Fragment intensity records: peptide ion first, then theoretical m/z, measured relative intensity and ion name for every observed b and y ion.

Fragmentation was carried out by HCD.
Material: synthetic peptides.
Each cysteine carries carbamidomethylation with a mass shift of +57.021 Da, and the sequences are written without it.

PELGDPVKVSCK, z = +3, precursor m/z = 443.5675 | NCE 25
  {147.113, 85} <y_1>
  {227.103, 243} <b_2>
  {307.143, 34} <y_2>
  {311.173, 68} <y_5++>
  {340.187, 69} <b_3>
  {360.707, 10} <y_6++>
  {394.175, 92} <y_3>
  {397.208, 15} <b_4>
  {409.234, 999} <y_7++>
  {466.747, 29} <y_8++>
  {493.244, 163} <y_4>
  {495.258, 135} <y_9++>
  {512.235, 557} <b_5>
  {551.800, 494} <y_10++>
  {609.288, 42} <b_6>
  {616.321, 316} <y_11++>
  {621.339, 267} <y_5>
  {708.356, 52} <b_7>
  {720.407, 48} <y_6>
  {817.460, 84} <y_7>
  {836.451, 11} <b_8>
  {932.487, 12} <y_8>
  {935.520, 9} <b_9>
  {989.508, 25} <y_9>

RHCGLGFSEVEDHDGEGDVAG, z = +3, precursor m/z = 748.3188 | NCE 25
  {147.076, 209} <y_2>
  {294.167, 18} <b_2>
  {414.700, 28} <b_7++>
  {458.216, 20} <b_8++>
  {522.738, 83} <b_9++>
  {572.272, 60} <b_10++>
  {624.303, 24} <b_5>
  {636.793, 16} <b_11++>
  {681.325, 37} <b_6>
  {694.307, 18} <b_12++>
  {762.836, 39} <b_13++>
  {820.350, 54} <b_14++>
  {828.393, 22} <b_7>
  {848.860, 25} <b_15++>
  {913.382, 61} <b_16++>
  {941.892, 42} <b_17++>
  {999.406, 999} <b_18++>
  {1044.468, 31} <b_9>
  {1048.940, 334} <b_19++>
  {1143.536, 37} <b_10>
  {1272.579, 17} <b_11>

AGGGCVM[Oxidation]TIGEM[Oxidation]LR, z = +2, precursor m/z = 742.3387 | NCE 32
  {129.066, 30} <b_2>
  {175.119, 115} <y_1>
  {186.087, 39} <b_3>
  {243.109, 116} <b_4>
  {288.203, 69} <y_2>
  {403.139, 192} <b_5>
  {418.221, 9} <y_7++>
  {435.238, 103} <y_3>
  {491.738, 19} <y_8++>
  {502.208, 140} <b_6>
  {541.273, 16} <y_9++>
  {564.281, 80} <y_4>
  {621.302, 999} <y_5>
  {649.243, 55} <b_7>
  {706.820, 13} <y_13++>
  {734.387, 301} <y_6>
  {750.291, 36} <b_8>
  {835.434, 535} <y_7>
  {863.375, 16} <b_9>
  {982.470, 487} <y_8>
  {1081.538, 203} <y_9>
  {1241.569, 22} <y_10>

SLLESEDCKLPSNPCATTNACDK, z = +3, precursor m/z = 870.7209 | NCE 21
  {147.113, 19} <y_1>
  {201.123, 282} <b_2>
  {262.140, 19} <y_2>
  {314.207, 203} <b_3>
  {422.170, 33} <y_3>
  {443.250, 190} <b_4>
  {493.208, 32} <y_4>
  {530.282, 51} <b_5>
  {531.742, 8} <b_9++>
  {569.237, 999} <y_10++>
  {607.250, 42} <y_5>
  {626.258, 109} <y_11++>
  {636.811, 27} <b_11++>
  {659.325, 50} <b_6>
  {680.327, 24} <b_12++>
  {708.298, 99} <y_6>
  {718.301, 524} <y_13++>
  {737.348, 117} <b_13++>
  {774.352, 42} <b_7>
  {774.843, 53} <y_14++>
  {785.875, 15} <b_14++>
  {809.346, 168} <y_7>
  {838.890, 54} <y_15++>
  {880.383, 137} <y_8>
  {901.408, 32} <b_16++>
  {918.906, 90} <y_16++>
  {934.382, 31} <b_8>
  {951.932, 13} <b_17++>
  {976.419, 118} <y_17++>
  {1040.414, 57} <y_9>
  {1040.940, 83} <y_18++>
  {1059.478, 11} <b_19++>
  {1062.477, 71} <b_9>
  {1084.456, 265} <y_19++>
  {1094.996, 14} <b_20++>
  {1137.466, 382} <y_10>
  {1148.978, 185} <y_20++>
  {1175.561, 323} <b_10>
  {1205.520, 76} <y_21++>
  {1251.509, 24} <y_11>
  {1338.541, 26} <y_12>
  {1359.646, 25} <b_12>
  {1435.594, 59} <y_13>
  {1473.689, 166} <b_13>

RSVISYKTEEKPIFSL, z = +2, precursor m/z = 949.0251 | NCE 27
  {366.202, 71} <y_3>
  {456.293, 53} <b_4>
  {543.325, 51} <b_5>
  {576.339, 479} <y_5>
  {661.359, 283} <b_11++>
  {706.388, 92} <b_6>
  {709.886, 163} <b_12++>
  {766.428, 848} <b_13++>
  {834.483, 154} <b_7>
  {839.962, 999} <b_14++>
  {883.478, 596} <b_15++>
  {1064.573, 120} <b_9>
  {1191.662, 55} <y_10>
  {1193.616, 119} <b_10>
  {1321.711, 556} <b_11>

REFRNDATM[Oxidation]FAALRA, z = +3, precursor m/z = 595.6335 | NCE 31
  {246.156, 17} <y_2>
  {286.151, 57} <b_2>
  {295.164, 48} <b_4++>
  {324.695, 8} <y_6++>
  {352.185, 41} <b_5++>
  {359.240, 19} <y_3>
  {398.213, 14} <y_7++>
  {409.699, 999} <b_6++>
  {430.277, 59} <y_4>
  {433.219, 13} <b_3>
  {445.217, 52} <b_7++>
  {448.737, 13} <y_8++>
  {495.741, 36} <b_8++>
  {501.314, 107} <y_5>
  {589.320, 8} <b_4>
  {642.793, 34} <b_10++>
  {648.383, 128} <y_6>
  {678.312, 40} <b_11++>
  {713.830, 107} <b_12++>
  {750.375, 50} <y_13++>
  {770.372, 47} <b_13++>
  {795.418, 25} <y_7>
  {814.896, 28} <y_14++>
  {896.466, 20} <y_8>
  {967.503, 88} <y_9>
  {1082.530, 8} <y_10>

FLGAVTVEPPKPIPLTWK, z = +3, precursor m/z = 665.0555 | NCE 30
  {147.113, 110} <y_1>
  {261.160, 385} <b_2>
  {318.181, 230} <b_3>
  {333.192, 122} <y_2>
  {389.218, 94} <b_4>
  {434.240, 84} <y_3>
  {488.287, 29} <b_5>
  {588.861, 483} <y_10++>
  {644.377, 225} <y_5>
  {653.382, 70} <y_11++>
  {702.916, 55} <y_12++>
  {753.440, 290} <y_13++>
  {802.974, 224} <y_14++>
  {817.445, 17} <b_8>
  {838.493, 87} <y_15++>
  {854.513, 115} <y_7>
  {867.003, 999} <y_16++>
  {923.545, 86} <y_17++>
  {1079.661, 60} <y_9>
  {1176.714, 398} <y_10>
  {1305.757, 82} <y_11>
  {1404.825, 27} <y_12>
  {1505.873, 20} <y_13>

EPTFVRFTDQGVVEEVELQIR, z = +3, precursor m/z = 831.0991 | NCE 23
  {175.119, 274} <y_1>
  {288.203, 149} <y_2>
  {416.262, 343} <y_3>
  {475.219, 95} <b_4>
  {508.275, 126} <y_8++>
  {529.346, 343} <y_4>
  {557.809, 179} <y_9++>
  {639.809, 117} <b_11++>
  {658.388, 566} <y_5>
  {689.344, 256} <b_12++>
  {730.388, 217} <b_6>
  {738.878, 144} <b_13++>
  {757.457, 545} <y_6>
  {803.399, 461} <b_14++>
  {886.499, 577} <y_7>
  {978.504, 117} <b_8>
  {1015.542, 999} <y_8>
  {1114.610, 781} <y_9>
  {1133.097, 118} <y_19++>
  {1221.590, 102} <b_10>
  {1270.700, 106} <y_11>
  {1377.680, 134} <b_12>

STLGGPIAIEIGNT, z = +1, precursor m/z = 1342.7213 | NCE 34
  {189.087, 124} <b_2>
  {234.108, 119} <y_2>
  {291.130, 129} <y_3>
  {302.171, 95} <b_3>
  {359.193, 187} <b_4>
  {404.214, 284} <y_4>
  {416.214, 560} <b_5>
  {513.267, 336} <b_6>
  {626.351, 694} <b_7>
  {646.341, 86} <y_6>
  {697.388, 999} <b_8>
  {810.472, 410} <b_9>
  {939.515, 357} <b_10>

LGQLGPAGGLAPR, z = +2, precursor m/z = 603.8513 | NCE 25
  {171.113, 35} <b_2>
  {175.119, 4} <y_1>
  {272.172, 110} <y_2>
  {299.171, 580} <b_3>
  {343.209, 70} <y_3>
  {369.716, 43} <y_8++>
  {398.227, 31} <y_9++>
  {412.255, 177} <b_4>
  {454.769, 53} <y_10++>
  {456.293, 13} <y_4>
  {469.277, 199} <b_5>
  {513.314, 42} <y_5>
  {518.799, 119} <y_11++>
  {547.309, 82} <y_12++>
  {566.330, 5} <b_6>
  {570.336, 131} <y_6>
  {637.367, 32} <b_7>
  {641.373, 22} <y_7>
  {694.388, 12} <b_8>
  {738.426, 745} <y_8>
  {751.410, 4} <b_9>
  {795.447, 999} <y_9>
  {864.494, 26} <b_10>
  {908.531, 353} <y_10>
  {935.531, 44} <b_11>
  {1093.611, 20} <y_12>

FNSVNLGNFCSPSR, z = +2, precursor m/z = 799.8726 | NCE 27
  {175.119, 37} <y_1>
  {262.119, 279} <b_2>
  {262.151, 16} <y_2>
  {349.151, 185} <b_3>
  {359.204, 169} <y_3>
  {446.236, 152} <y_4>
  {448.219, 32} <b_4>
  {519.245, 17} <y_9++>
  {562.262, 45} <b_5>
  {576.267, 38} <y_10++>
  {606.266, 155} <y_5>
  {669.317, 20} <y_12++>
  {675.346, 71} <b_6>
  {753.335, 170} <y_6>
  {846.410, 8} <b_8>
  {867.378, 166} <y_7>
  {924.399, 999} <y_8>
  {993.479, 20} <b_9>
  {1037.483, 307} <y_9>
  {1151.526, 728} <y_10>
  {1250.595, 129} <y_11>
  {1337.627, 181} <y_12>